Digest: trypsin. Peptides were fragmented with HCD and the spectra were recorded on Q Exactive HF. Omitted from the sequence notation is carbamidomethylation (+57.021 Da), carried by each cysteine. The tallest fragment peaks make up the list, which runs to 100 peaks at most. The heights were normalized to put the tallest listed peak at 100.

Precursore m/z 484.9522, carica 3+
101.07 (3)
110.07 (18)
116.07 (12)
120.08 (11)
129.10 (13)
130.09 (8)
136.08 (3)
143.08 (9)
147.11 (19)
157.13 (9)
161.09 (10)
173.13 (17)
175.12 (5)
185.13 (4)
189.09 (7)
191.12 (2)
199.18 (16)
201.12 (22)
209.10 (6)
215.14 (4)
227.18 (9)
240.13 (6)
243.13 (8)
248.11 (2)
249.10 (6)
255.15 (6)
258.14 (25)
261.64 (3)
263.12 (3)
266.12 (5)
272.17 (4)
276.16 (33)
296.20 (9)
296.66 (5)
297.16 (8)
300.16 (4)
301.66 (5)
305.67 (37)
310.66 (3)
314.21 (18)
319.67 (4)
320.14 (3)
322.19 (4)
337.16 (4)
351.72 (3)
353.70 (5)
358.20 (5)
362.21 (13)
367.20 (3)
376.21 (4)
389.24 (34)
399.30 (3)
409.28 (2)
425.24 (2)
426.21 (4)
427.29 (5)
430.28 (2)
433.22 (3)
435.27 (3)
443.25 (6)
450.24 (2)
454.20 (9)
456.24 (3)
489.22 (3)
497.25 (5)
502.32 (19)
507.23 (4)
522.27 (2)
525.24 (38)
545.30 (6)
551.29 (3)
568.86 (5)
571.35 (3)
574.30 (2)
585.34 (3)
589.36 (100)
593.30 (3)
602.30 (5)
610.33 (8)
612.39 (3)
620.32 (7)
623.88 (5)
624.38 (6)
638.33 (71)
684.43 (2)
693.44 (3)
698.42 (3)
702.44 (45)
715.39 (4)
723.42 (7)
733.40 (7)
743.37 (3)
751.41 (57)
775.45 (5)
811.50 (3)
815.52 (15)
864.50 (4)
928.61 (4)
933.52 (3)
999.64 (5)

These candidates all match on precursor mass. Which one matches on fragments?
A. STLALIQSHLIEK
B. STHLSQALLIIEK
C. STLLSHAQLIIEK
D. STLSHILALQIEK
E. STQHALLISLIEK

Result: E, STQHALLISLIEK.

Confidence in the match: 0.99
Peak annotations:
  101.07 immonium Q
  110.07 immonium H
  129.10 y1-H2O
  130.09 y1-NH3
  147.11 y1
  157.13 internal AL-CO
  161.09 a2
  173.13 internal IS-CO
  185.13 internal AL
  189.09 b2
  199.18 internal LL-CO
  201.12 internal IS
  209.10 internal HA
  215.14 internal IE-CO
  227.18 internal LL
  243.13 internal IE
  258.14 y2-H2O
  263.12 b5(2+)
  266.12 internal QH
  276.16 y2
  296.20 internal LIS-H2O
  310.66 b6-H2O(2+)
  314.21 internal LIS
  319.67 b6(2+)
  322.19 internal HAL
  337.16 internal QHA
  351.72 y6(2+)
  367.20 b7-H2O(2+)
  376.21 b7(2+)
  389.24 y3
  426.21 a4
  427.29 internal LLIS
  435.27 internal HALL
  443.25 internal SLIE
  450.24 internal QHAL
  454.20 b4
  497.25 a5
  502.32 y4
  507.23 b5-H2O
  525.24 b5
  568.86 y10(2+)
  571.35 y5-H2O
  589.36 y5
  610.33 a6
  620.32 b6-H2O
  623.88 y11-H2O(2+)
  624.38 y11-NH3(2+)
  638.33 b6
  684.43 y6-H2O
  702.44 y6
  723.42 a7
  733.40 b7-H2O
  751.41 b7
  815.52 y7
  864.50 b8
  928.61 y8
  933.52 b9-H2O
  999.64 y9